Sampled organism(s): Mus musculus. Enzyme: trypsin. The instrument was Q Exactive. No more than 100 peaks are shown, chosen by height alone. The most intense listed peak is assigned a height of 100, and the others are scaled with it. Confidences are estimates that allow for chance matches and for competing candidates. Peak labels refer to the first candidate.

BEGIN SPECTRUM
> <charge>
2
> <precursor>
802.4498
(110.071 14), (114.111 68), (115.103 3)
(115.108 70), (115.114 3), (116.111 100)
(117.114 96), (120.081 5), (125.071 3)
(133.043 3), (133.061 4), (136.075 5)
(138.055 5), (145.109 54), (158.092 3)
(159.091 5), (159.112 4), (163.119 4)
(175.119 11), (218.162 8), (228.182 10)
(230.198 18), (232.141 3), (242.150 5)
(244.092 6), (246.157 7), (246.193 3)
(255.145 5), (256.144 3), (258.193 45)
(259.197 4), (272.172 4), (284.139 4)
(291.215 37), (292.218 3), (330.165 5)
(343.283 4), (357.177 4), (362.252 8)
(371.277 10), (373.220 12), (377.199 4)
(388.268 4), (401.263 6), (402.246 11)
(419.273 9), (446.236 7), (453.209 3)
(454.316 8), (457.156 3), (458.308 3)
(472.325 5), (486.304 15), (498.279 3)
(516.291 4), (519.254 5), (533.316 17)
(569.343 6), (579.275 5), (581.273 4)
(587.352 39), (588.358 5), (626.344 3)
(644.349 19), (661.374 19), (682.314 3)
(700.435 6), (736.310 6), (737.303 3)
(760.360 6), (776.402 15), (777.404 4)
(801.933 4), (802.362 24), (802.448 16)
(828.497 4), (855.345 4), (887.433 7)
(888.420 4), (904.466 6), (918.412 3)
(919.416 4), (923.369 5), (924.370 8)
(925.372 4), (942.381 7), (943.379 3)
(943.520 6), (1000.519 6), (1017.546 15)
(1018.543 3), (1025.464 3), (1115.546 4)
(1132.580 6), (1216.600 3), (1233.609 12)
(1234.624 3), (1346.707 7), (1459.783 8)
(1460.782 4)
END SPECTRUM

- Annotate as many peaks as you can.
  * 291.22 = y1
* 419.27 = y2
* 533.32 = y3
* 661.37 = y4
* 776.40 = y5
* 904.47 = y6
* 1017.55 = y7
* 1132.58 = y8
* 1233.61 = y9
* 1346.71 = y10
* 258.19 = b1
* 371.28 = b2
* 472.33 = b3
* 587.35 = b4
* 700.44 = b5
* 828.50 = b6
* 943.52 = b7
* 401.26 = y2-H2O
* 402.25 = y2-NH3
* 516.29 = y3-NH3
* 644.35 = y4-NH3
* 887.43 = y6-NH3
* 1000.52 = y7-NH3
* 1115.55 = y8-NH3
* 1216.60 = y9-NH3
* 454.32 = b3-H2O
* 569.34 = b4-H2O
* 230.20 = a1
* 343.28 = a2
* 802.45 = parent++
* 242.15 = internal LQ
* 244.09 = internal QD
* 330.17 = internal ITD
* 357.18 = internal DLQ
* 145.11 = cleaved tag
* 114.11 = tag reporter
* 115.10 = tag reporter
* 115.11 = tag reporter
* 115.11 = tag reporter
* 116.11 = tag reporter
* 117.11 = tag reporter
* 259.20 = b1 13C
* 292.22 = y1 13C
* 588.36 = b4 13C
* 777.40 = y5 13C
* 1018.54 = y7 13C

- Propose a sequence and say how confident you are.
  (itraq4)-LITDLQDQNQK(itraq4) (0.99)

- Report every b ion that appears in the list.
  b1, b2, b3, b4, b5, b6 and b7.

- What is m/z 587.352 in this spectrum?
  The signal at m/z 587.352 corresponds to b4, namely the first 4 residues (LITD), charge 1+.

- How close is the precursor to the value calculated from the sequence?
  Taking 802.4483 as the calculated m/z, the error equals +1.9 ppm.

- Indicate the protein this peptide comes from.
  Kinesin-1 heavy chain (Kif5b, Q61768), residues 729 to 739.